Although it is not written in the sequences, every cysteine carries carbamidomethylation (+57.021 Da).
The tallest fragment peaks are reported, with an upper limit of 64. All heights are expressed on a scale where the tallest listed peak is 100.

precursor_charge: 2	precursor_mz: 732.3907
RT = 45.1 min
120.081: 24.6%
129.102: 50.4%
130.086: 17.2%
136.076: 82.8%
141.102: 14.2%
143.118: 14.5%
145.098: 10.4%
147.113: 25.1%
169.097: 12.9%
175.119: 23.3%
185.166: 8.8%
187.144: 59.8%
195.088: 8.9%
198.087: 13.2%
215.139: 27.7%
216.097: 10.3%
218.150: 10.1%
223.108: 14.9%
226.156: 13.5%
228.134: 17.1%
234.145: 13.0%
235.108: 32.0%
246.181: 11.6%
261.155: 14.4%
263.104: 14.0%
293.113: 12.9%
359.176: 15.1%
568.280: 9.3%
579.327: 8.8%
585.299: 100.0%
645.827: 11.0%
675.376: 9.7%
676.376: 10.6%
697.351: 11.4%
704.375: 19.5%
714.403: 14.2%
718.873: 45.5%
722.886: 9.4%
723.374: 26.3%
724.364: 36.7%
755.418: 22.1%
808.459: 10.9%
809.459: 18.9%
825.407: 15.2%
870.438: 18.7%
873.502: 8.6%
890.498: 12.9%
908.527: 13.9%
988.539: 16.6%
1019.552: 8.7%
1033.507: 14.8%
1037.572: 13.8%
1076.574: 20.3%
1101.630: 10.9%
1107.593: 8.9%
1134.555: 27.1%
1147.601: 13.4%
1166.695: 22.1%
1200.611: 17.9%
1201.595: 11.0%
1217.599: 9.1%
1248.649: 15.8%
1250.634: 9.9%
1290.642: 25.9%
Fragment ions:
* 147.113 = y1 +K
* 218.150 = y2 +A
* 873.502 = y8
* 216.097 = b3 +GTG
* 988.539 = b10
* 129.102 = y1-H2O
* 130.086 = y1-NH3
* 198.087 = b3-H2O
* 120.081 = Imm-F
Match: GTGFLDGLKVEEAK
Estimated confidence: very likely
Precursor error: +0.1 ppm
Explained intensity: 14%
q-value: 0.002
Order taken from the database: G1-G3, F4-D6, G7-V10

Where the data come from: The peptides result from digestion with trypsin. MS/MS on Orbitrap Exploris 480, fragmentation by HCD.